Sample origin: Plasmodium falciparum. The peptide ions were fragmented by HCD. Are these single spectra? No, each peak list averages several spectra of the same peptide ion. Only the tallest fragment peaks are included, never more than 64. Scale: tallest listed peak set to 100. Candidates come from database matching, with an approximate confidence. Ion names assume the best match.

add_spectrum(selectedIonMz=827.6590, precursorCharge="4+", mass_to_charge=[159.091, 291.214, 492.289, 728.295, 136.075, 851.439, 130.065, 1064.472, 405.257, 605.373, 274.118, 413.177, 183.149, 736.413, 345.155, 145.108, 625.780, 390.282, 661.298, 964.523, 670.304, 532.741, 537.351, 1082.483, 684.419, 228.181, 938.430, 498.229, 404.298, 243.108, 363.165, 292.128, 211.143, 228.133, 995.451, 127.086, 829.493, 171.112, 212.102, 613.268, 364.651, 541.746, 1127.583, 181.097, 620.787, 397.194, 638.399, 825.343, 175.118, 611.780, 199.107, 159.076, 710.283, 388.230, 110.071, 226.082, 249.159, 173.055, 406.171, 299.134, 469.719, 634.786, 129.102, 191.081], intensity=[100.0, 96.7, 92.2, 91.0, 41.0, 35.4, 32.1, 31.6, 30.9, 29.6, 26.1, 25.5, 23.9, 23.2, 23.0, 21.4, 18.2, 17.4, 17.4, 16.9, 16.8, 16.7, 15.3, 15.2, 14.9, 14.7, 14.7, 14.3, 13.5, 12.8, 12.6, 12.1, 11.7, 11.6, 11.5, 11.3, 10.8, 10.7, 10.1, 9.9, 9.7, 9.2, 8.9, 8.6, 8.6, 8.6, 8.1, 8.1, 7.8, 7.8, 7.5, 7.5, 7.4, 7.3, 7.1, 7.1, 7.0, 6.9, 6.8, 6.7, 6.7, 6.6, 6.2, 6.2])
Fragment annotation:
immonium W: 159.091
y1+: 291.214
y3+: 492.289
b5+: 728.295
immonium Y: 136.075
y6+: 851.439
b9-H2O+: 1064.472
y2+: 405.257
y4+: 605.373
int. SW: 274.118
b6++: 413.177
int. PL-CO: 183.149
y5+: 736.413
int. SWA: 345.155
intact tag: 145.108
b10-H2O++: 625.780
b11-H2O++: 661.298
y7+: 964.523
b11++: 670.304
b9-H2O++: 532.741
b9+: 1082.483
b7+: 938.430
b8++: 498.229
int. NQ: 243.108
int. QY: 292.128
int. PL: 211.143
int. LN: 228.133
b8+: 995.451
int. LG: 171.112
b4+: 613.268
b5++: 364.651
b9++: 541.746
y8+: 1127.583
b2+: 397.194
b6+: 825.343
int. AS: 159.076
b5-H2O+: 710.283
y2-NH3+: 388.230
immonium H: 110.071
int. NQY: 406.171
b7++: 469.719
b10++: 634.786
Plausible peptides:
- [+144.1021]-HDSEDPLGSWAVASAGTLNQYIDMISNK[+144.1021], 0.99
Modified residues: an iTRAQ 4-plex tag on the N-terminus and an iTRAQ 4-plex tag on K28
Elemental formula: C138[13C]6H223N37[15N]2O48S
Intensity explained: 80%